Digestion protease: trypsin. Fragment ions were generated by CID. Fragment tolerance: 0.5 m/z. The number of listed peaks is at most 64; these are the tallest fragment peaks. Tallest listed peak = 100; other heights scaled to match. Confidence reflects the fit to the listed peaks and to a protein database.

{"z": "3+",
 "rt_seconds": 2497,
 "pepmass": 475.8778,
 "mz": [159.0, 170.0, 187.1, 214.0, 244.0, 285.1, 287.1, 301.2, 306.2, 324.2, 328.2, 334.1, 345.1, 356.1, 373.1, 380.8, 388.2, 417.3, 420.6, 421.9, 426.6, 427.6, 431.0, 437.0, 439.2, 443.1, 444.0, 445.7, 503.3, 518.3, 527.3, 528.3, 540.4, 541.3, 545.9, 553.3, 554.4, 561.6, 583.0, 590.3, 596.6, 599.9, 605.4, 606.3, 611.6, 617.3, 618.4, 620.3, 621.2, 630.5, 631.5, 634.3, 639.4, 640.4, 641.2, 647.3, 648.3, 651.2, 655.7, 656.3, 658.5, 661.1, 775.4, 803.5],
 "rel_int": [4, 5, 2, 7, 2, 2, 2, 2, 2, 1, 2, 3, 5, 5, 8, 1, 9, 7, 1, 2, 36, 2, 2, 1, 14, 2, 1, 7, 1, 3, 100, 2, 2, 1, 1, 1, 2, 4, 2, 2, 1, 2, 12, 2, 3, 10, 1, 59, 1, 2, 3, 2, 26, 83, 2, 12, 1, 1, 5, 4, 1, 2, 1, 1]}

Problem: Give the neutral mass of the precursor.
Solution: 1424.612 Da, found by subtracting 1.00728 from the m/z and multiplying the difference by 3.

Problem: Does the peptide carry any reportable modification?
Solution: Yes, this peptide carries carbamidomethylation on C8.

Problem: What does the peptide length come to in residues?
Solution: 11 amino acid residues.

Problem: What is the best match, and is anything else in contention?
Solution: WWYDKGEC[Carbamidomethyl]GPK
Confidence in the match: almost certain, 99%
Other possibilities: n/a

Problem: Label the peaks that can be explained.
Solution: 527.3 = y9^2+ | 640.4 = b10^2+ | 620.3 = y10^2+ | 647.3 = y6 | 388.2 = y7^2+ | 373.1 = b2 | 445.7 = y8^2+ | 345.1 = a2 | 648.3 = y6 M+1

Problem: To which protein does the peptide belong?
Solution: Glutamate receptor 4 (Gria4, Q9Z2W8, Mus musculus), residues 788 to 798; the same sequence is also encoded elsewhere (other genes: 2).